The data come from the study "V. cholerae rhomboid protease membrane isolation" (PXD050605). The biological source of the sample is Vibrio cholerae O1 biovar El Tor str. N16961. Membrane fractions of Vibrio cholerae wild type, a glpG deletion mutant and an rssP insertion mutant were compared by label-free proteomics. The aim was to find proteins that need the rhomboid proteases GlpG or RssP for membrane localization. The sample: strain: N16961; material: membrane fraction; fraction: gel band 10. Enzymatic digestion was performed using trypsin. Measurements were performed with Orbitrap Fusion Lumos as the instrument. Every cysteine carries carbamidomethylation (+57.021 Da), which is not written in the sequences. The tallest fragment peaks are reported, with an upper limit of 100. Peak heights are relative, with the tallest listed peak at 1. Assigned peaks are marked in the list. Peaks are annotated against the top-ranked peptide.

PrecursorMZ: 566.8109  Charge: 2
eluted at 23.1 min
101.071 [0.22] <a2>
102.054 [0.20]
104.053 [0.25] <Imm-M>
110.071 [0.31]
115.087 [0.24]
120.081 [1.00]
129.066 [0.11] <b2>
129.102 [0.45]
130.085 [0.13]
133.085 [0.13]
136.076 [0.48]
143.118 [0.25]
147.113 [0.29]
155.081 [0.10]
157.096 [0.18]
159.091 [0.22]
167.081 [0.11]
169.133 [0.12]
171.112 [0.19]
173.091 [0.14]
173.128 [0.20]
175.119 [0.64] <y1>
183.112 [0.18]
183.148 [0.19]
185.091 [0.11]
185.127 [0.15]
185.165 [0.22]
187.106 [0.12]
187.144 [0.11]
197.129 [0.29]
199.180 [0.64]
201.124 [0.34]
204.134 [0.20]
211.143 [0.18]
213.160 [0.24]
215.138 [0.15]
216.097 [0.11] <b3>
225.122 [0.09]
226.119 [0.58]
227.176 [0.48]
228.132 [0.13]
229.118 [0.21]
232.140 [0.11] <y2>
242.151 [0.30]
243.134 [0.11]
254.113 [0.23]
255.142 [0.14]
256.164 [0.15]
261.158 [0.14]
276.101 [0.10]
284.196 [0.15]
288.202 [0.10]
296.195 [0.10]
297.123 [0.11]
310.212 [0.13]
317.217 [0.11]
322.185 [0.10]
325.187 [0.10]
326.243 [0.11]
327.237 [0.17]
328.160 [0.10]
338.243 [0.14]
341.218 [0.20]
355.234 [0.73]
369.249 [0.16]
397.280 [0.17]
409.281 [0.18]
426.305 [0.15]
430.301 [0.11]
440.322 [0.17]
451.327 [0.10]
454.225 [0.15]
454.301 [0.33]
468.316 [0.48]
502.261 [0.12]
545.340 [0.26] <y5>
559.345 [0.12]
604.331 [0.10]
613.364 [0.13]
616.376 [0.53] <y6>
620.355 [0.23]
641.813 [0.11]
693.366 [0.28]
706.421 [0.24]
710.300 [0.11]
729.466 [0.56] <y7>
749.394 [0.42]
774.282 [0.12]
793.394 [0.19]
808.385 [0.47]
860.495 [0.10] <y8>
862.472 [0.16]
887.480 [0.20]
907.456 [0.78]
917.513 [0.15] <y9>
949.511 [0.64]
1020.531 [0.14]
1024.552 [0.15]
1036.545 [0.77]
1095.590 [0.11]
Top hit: GASGMLASLLGR (90%)
Modifications: none
Molecular formula: C47H85N15O15S
Backbone bonds with an ion: 8 of 11
Protein: SpoOM-related protein (VC_0039, Q9KVV0)
Precursor neutral mass: 1131.607 Da